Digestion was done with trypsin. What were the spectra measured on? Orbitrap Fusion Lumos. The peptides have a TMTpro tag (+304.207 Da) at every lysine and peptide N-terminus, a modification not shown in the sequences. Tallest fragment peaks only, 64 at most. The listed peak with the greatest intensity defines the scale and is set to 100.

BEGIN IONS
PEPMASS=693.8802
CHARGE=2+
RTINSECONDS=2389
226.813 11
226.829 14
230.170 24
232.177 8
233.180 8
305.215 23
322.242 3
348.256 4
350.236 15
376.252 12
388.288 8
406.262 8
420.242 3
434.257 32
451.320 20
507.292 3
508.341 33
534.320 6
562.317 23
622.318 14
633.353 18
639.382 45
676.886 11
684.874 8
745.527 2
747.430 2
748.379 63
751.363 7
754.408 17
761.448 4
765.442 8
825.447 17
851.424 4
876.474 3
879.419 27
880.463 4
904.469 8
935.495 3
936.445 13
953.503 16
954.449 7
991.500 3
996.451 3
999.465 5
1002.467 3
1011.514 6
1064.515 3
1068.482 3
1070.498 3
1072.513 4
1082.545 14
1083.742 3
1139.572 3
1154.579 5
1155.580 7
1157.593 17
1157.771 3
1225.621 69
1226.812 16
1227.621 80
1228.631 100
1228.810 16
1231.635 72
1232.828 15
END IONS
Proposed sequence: EQADMGK
How sure: 99%
PTMs: only the fixed ones; Mass error: -0.8 ppm; Share of listed intensity explained: 37%; Bonds covered: 6 of 6; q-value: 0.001; Stretches of unproven order: none
Assigned peaks: 305.215 cleaved tag, 406.262 a_1, 434.257 b_1, 451.320 y_1, 508.341 y_2, 534.320 a_2, 562.317 b_2, 633.353 b_3, 639.382 y_3, 684.874 p-H2O++, 748.379 b_4, 754.408 y_4, 825.447 y_5, 851.424 a_5, 879.419 b_5, 935.495 y_6-H2O, 936.445 b_6, 953.503 y_6
Probable co-eluting peptide: AMDEQGK (2+), giving 507.292 b_2, 622.318 b_3, 751.363 b_4, 765.442 y_4, 880.463 y_5, 1011.514 y_6